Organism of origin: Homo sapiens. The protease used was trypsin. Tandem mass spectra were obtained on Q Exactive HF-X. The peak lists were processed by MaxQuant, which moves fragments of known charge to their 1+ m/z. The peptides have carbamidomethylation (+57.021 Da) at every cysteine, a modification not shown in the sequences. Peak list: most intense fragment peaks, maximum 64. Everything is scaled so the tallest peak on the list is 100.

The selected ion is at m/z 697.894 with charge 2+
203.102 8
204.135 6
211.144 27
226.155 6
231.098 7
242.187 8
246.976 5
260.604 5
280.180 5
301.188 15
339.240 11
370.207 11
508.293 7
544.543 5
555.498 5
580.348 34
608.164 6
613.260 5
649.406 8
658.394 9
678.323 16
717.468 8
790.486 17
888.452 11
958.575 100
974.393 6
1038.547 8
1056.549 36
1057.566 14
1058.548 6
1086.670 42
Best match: PIKPAPLPLS[Phospho]PGK (confidence 99%)
Chemical formula: C63H108N15O18P; Share of listed intensity explained: 78%; Organism: Homo sapiens; Residues the ladder does not order: P1-I2, P4-A5, P6-L7, P8-S10, G12-K13
Interpreted peaks:
204.135	y2
211.144	b2
226.155	int KP
242.187	int IK
301.188	y3
339.240	b3
370.207	y4-H3PO4
580.348	y6-H3PO4
678.323	y6
717.468	b7
790.486	y8-H3PO4
888.452	y8
958.575	y10-H3PO4
1038.547	y10-H2O
1056.549	y10
1086.670	y11-H3PO4